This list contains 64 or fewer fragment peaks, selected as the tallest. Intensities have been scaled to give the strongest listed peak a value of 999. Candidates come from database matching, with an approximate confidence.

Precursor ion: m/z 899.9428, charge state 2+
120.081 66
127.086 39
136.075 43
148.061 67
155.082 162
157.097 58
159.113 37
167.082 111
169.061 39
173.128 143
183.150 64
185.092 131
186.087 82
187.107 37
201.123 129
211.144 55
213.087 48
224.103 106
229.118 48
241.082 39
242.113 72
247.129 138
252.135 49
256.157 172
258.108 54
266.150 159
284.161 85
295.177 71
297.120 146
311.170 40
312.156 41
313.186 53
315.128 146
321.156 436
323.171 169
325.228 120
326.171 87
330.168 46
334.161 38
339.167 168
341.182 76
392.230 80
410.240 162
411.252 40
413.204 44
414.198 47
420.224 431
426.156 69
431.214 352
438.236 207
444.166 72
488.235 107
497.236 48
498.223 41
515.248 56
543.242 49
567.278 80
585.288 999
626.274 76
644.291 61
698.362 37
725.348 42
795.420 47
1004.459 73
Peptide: TVEGQEVNFPLPGPSVE, 0.99
Modified residues: none
Elemental formula: C80H123N19O28
Error: -4.1 ppm
Matched intensity: 57%
Bond coverage: 12 of 16
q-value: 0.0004
Measured neutral mass: 1797.871 Da
Order taken from the database: T1-V2, G4-Q5, V7-F9
Assigned peaks:
120.081: imm. F
148.061: y1
173.128: a2
201.123: b2
224.103: int GPS-H2O
229.118: y2-H2O
242.113: int GPS
247.129: y2
252.135: int PGP
266.150: int PSV-H2O
284.161: int PSV
297.120: int EGQ-H2O
312.156: b3-H2O
315.128: int EGQ
330.168: b3
334.161: y3
339.167: int PGPS
341.182: int GPSV
413.204: y4-H2O
414.198: int VEGQ
431.214: y4
438.236: int PGPSV
488.235: y5
497.236: b5-H2O
498.223: b5-NH3
515.248: b5
567.278: y6-H2O
585.288: y6
626.274: b6-H2O
644.291: b6
698.362: y7
725.348: b7-H2O
795.420: y8
1004.459: b9

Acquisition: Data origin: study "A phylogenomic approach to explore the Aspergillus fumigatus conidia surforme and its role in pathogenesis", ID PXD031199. Experimental condition: material: conidial surface peptides (trypsin shaving); medium: potato dextrose agar. Proteins were subjected to digestion with trypsin. Source instrument: Q Exactive HF.